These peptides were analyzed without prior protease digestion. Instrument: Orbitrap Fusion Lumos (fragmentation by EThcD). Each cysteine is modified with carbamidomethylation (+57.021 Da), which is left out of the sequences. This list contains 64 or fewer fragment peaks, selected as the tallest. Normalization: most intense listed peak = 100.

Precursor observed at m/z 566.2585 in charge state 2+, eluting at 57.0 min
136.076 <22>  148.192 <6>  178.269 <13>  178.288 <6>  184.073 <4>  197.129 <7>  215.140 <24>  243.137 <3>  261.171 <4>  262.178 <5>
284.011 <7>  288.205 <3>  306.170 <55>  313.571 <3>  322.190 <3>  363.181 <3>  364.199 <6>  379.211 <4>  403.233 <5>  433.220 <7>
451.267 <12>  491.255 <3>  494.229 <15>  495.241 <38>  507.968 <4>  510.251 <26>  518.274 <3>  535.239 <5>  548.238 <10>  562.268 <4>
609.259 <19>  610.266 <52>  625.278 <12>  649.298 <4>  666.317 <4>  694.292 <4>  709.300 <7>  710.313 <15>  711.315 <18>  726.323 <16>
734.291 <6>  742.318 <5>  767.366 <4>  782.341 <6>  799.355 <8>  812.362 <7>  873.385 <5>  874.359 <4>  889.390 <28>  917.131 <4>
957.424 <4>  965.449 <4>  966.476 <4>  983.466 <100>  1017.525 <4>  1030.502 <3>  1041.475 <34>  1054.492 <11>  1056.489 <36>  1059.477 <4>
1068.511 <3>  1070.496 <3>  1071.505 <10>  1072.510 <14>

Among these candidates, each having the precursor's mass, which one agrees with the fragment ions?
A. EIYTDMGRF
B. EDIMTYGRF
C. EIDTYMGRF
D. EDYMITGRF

Selected: A, EIYTDMGRF.

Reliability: 0.99
Assigned peaks: 983.466 [c_8], 306.170 [z_2], 610.266 [z_5+H], 495.241 [z_4+H], 889.390 [y_7], 510.251 [y_4], 215.140 [a_2], 136.076 [imm. Y], 609.259 [z_5], 711.315 [z_6+H], 726.323 [y_6], 494.229 [z_4], 710.313 [z_6], 625.278 [y_5], 709.300 [y_6-NH3], 364.199 [z_3+H], 873.385 [z_7], 379.211 [y_3], 243.137 [b_2], 322.190 [y_2]